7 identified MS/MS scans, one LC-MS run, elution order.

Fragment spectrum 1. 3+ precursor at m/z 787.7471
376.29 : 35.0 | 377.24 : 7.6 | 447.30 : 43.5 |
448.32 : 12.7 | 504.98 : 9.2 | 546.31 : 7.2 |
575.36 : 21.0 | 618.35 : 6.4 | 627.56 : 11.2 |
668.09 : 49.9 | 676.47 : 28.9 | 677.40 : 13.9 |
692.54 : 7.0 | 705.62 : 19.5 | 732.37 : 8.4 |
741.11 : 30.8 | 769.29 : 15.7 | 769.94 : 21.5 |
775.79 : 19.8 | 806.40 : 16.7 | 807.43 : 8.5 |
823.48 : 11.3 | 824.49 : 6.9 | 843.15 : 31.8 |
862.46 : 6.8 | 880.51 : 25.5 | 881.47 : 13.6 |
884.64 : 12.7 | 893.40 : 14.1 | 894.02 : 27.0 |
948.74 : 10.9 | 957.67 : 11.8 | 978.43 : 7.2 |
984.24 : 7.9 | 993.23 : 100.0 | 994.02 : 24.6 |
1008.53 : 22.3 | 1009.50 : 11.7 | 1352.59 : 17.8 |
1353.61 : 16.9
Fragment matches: {"376.29": "y1", "447.30": "y2", "575.36": "y3", "676.47": "y4", "823.48": "y5", "880.51": "y6", "1008.53": "y8", "504.98": "y8(2+)", "806.40": "b6", "893.40": "b7", "627.56": "b11(2+)", "1352.59": "b12", "741.11": "b14(2+)", "843.15": "b16(2+)", "957.67": "b18(2+)", "993.23": "b19(2+)", "862.46": "y6-H2O", "618.35": "b11-H2O(2+)", "668.09": "b12-H2O(2+)", "884.64": "b17-H2O(2+)", "984.24": "b19-H2O(2+)", "705.62": "b13(2+) or y12(2+)", "377.24": "y1 M+1", "448.32": "y2 M+1", "677.40": "y4 M+1", "807.43": "b6 M+1", "824.49": "y5 M+1", "881.47": "y6 M+1", "1009.50": "y8 M+1", "1353.61": "b12 M+1"}
Suggested sequence: [TMT6plex]-AAVN[Deamidated]GYSGSDTVGAGFTQAK[TMT6plex] at M+1 (prob. 90%)

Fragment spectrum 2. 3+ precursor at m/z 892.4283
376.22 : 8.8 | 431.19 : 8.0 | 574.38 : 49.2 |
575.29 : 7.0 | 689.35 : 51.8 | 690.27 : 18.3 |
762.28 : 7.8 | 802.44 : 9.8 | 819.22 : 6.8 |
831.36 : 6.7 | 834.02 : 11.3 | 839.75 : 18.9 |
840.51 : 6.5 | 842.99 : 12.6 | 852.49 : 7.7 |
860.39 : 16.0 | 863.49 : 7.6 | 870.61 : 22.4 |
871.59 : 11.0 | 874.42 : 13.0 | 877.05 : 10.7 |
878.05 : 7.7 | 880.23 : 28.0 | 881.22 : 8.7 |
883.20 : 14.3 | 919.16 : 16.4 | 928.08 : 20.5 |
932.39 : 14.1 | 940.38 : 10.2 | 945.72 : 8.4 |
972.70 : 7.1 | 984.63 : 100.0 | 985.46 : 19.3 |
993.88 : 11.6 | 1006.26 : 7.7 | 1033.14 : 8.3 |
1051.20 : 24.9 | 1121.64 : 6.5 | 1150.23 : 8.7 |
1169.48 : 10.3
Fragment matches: {"376.22": "y1", "574.38": "y3", "689.35": "y4", "802.44": "y5", "431.19": "b2", "932.39": "b7", "842.99": "b13(2+)", "1051.20": "b17(2+)", "1150.23": "b19(2+)", "834.02": "b13-H2O(2+)", "984.63": "b16-H2O(2+)", "575.29": "y3 M+1", "690.27": "y4 M+1"}
Suggested sequence: [TMT6plex]-NSPGSFIC[Carbamidomethyl]EC[Carbamidomethyl]SSESTLDPTK[TMT6plex] at M+1 (prob. 90%)

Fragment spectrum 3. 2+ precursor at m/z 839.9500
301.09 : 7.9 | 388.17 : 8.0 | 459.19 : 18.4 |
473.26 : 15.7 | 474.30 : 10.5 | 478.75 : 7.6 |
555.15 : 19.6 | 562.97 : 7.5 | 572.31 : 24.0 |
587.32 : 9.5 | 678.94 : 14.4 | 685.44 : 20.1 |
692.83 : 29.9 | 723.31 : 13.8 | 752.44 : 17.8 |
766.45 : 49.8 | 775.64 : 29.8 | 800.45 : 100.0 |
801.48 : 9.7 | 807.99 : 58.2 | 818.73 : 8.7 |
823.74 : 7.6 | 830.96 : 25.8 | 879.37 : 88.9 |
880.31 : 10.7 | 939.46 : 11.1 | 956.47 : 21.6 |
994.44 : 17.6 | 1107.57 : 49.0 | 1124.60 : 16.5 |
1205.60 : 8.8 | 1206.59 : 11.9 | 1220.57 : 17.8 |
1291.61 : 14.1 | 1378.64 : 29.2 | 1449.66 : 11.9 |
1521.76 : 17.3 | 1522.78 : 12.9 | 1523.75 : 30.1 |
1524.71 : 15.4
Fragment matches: {"555.15": "y4", "723.31": "y6", "879.37": "y7", "994.44": "y8", "1107.57": "y9", "1220.57": "y10", "1291.61": "y11", "1378.64": "y12", "301.09": "b1", "388.17": "b2", "459.19": "b3", "572.31": "b4", "685.44": "b5", "800.45": "b6", "956.47": "b7", "478.75": "b7(2+)", "1124.60": "b9", "562.97": "b9(2+)", "692.83": "b11(2+)", "766.45": "b12(2+)", "939.46": "b7-NH3", "830.96": "p-H2O(2+)", "801.48": "b6 M+1", "880.31": "y7 M+1"}
Suggested sequence: [TMT6plex]-ASALIDRPAPYFE (prob. 99%)

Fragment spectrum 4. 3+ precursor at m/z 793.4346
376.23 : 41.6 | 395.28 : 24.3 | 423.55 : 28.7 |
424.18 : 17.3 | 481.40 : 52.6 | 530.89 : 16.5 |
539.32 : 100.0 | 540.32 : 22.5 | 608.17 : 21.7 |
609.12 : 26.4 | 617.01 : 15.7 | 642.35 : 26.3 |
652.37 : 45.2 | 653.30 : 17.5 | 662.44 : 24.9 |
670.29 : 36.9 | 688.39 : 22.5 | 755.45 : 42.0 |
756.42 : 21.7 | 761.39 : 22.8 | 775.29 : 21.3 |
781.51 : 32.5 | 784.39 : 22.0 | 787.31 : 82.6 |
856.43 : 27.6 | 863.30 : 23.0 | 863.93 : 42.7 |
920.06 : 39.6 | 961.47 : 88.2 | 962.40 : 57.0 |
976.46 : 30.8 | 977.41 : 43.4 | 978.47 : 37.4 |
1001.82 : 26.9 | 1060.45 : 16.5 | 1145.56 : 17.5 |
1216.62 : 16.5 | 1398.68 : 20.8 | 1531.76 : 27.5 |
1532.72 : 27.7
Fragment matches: {"376.23": "y1", "539.32": "y2", "652.37": "y3", "395.28": "y4(2+)", "424.18": "y5(2+)", "961.47": "y6", "481.40": "y6(2+)", "1060.45": "y7", "530.89": "y7(2+)", "761.39": "y11(2+)", "642.35": "b4", "755.45": "b5", "856.43": "b6", "1145.56": "b8", "1216.62": "b9", "609.12": "b9(2+)", "1531.76": "b12", "863.93": "b14(2+)", "920.06": "b15(2+)", "1398.68": "b11-H2O", "617.01": "y9(2+) or y14(3+)", "1001.82": "b16(2+) or y16-NH3(2+)", "787.31": "p-H2O(3+)", "540.32": "y2 M+1", "653.30": "y3 M+1", "756.42": "b5 M+1", "962.40": "y6 M+1", "1532.72": "b12 M+1"}
Suggested sequence: [TMT6plex]-EIGLLTC[Carbamidomethyl]EATVN[Deamidated]GHLYK[TMT6plex] at M+1 (prob. 90%)

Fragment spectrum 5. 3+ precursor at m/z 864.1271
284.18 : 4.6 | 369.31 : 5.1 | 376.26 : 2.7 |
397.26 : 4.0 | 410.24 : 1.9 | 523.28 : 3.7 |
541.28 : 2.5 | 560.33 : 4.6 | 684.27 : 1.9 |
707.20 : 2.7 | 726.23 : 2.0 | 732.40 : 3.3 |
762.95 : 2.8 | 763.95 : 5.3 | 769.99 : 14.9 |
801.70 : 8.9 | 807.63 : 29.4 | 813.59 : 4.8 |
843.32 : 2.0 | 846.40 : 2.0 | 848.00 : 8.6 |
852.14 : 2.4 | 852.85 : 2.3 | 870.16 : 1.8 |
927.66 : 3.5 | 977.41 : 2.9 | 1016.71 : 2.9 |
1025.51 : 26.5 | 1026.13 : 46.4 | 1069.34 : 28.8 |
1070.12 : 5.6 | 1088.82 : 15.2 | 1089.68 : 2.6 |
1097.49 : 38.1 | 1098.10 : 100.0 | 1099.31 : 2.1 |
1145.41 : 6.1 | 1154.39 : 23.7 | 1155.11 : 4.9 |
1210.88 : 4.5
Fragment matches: {"376.26": "y1", "560.33": "y3", "732.40": "y5", "762.95": "y11(2+)", "813.59": "y12(2+)", "927.66": "y14(2+)", "1025.51": "y16(2+)", "1069.34": "y17(2+)", "1154.39": "y19(2+)", "769.99": "y19(3+)", "1210.88": "y20(2+)", "807.63": "y20(3+)", "284.18": "b3", "397.26": "b4", "541.28": "b6", "1088.82": "y18-H2O(2+)", "523.28": "b6-H2O", "801.70": "y20-H2O(3+) or y20-NH3(3+)", "1097.49": "y8 or y18(2+)"}
Suggested sequence: VALIGSPVDLTYTYDHLGDSPK[TMT6plex] (prob. 99%)

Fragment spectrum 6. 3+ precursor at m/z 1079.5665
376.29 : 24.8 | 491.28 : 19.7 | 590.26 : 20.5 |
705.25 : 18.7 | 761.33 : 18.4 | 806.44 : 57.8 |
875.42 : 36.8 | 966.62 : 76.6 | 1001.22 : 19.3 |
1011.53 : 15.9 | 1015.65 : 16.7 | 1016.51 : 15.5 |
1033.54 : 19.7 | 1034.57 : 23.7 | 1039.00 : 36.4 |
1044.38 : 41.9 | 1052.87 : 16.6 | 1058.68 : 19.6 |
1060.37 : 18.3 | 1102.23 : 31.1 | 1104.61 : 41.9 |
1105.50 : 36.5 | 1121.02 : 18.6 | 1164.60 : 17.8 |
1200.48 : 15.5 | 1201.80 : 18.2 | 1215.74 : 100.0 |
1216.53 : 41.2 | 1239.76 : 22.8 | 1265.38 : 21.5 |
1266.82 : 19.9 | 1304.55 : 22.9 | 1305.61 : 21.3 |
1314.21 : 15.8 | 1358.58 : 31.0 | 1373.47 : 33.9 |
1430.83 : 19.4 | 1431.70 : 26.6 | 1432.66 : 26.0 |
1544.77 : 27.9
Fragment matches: {"376.29": "y1", "491.28": "y2", "590.26": "y3", "705.25": "y4", "806.44": "y5", "1033.54": "y7", "1104.61": "y8", "761.33": "b5", "875.42": "b6", "1431.70": "b12", "1544.77": "b13", "966.62": "b16(2+)", "1102.23": "b19(2+)", "1215.74": "b21(2+)", "1373.47": "b24(2+)", "1430.83": "b25(2+)", "1001.22": "b17-H2O(2+)", "1015.65": "y17-H2O(2+) or y7-H2O", "1304.55": "y10 or a11", "1105.50": "y8 M+1", "1432.66": "b12 M+1"}
Suggested sequence: [TMT6plex]-TSETINPTDGSVIC[Carbamidomethyl]QVSLAQVTDVDK[TMT6plex] at M+1 (prob. 90%)

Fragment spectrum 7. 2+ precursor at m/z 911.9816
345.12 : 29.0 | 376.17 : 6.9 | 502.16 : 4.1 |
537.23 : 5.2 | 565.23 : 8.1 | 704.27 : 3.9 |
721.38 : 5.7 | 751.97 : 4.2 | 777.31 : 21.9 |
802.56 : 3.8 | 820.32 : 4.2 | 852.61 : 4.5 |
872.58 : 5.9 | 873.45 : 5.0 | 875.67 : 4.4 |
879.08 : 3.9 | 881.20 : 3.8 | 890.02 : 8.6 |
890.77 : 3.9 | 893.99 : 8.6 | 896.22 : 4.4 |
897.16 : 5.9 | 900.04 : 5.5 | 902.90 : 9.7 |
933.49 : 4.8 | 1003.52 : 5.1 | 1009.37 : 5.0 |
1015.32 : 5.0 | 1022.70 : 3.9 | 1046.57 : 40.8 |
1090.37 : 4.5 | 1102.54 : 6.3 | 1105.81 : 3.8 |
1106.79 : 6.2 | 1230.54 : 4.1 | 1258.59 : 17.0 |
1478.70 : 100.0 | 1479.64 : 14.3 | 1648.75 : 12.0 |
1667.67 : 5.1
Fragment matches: {"721.38": "y7", "820.32": "y8", "933.49": "y9", "1046.57": "y10", "1258.59": "y12", "1478.70": "y14", "345.12": "b1", "565.23": "b3", "777.31": "b5", "1003.52": "b7", "1102.54": "b8", "1230.54": "b10", "1648.75": "b14", "704.27": "y7-NH3", "537.23": "a3", "902.90": "p-H2O(2+)", "1479.64": "y14 M+1"}
Suggested sequence: [TMT6plex]-N[Deamidated]GYPDLIVGAFGVDR (prob. 99%)

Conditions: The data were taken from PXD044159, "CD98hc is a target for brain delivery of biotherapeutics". Source organism: Homo sapiens. The digest was prepared with trypsin. Instrument and fragmentation method: Orbitrap Fusion, CID. Fragments were measured at unit resolution, so match them within 0.5 m/z.